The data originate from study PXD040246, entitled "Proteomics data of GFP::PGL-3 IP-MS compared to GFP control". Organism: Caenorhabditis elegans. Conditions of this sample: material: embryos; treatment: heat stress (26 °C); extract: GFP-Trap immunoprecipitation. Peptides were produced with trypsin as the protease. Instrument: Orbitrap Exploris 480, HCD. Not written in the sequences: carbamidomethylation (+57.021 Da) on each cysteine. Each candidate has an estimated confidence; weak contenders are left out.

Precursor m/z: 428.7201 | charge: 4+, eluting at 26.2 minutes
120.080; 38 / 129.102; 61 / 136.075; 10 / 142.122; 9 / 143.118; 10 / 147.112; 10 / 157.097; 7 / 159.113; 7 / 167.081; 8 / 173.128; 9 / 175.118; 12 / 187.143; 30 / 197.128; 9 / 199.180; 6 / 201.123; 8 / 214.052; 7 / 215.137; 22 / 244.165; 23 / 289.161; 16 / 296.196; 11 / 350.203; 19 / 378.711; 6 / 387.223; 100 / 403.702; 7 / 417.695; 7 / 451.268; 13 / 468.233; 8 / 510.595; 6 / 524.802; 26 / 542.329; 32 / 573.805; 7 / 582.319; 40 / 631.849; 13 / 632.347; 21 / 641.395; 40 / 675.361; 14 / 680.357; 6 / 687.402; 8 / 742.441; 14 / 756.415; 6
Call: TM[Oxidation]NSVDFKPTRPFR
Est. probability: 99%
PTMs: oxidation on M2 | Calculated mass: 1710.8512 Da | Mass error: +0.1 ppm | Intensity explained: 42% | Cleavages seen: 7 of 13 | Protein match: Anaphase-promoting complex subunit 4-like WD40 domain-containing protein (aipl-1, O17939) | Location: 149-162 | Organism: Caenorhabditis elegans | Measured neutral mass: 1710.851 Da | Order taken from the database: T1-N3, P9-F13
Annotated peaks: y1 +R (175.118) | y6^2 (387.223) | y7^2 +K (451.268) | y8^2 +F (524.802) | y8^3 (350.203) | y9^2 +D (582.319) | y10^2 +V (631.849) | y11^2 +S (675.361) | y6-17 (756.415) | y6-17^2 (378.711) | y9-17^2 (573.805) | immonium F (120.080)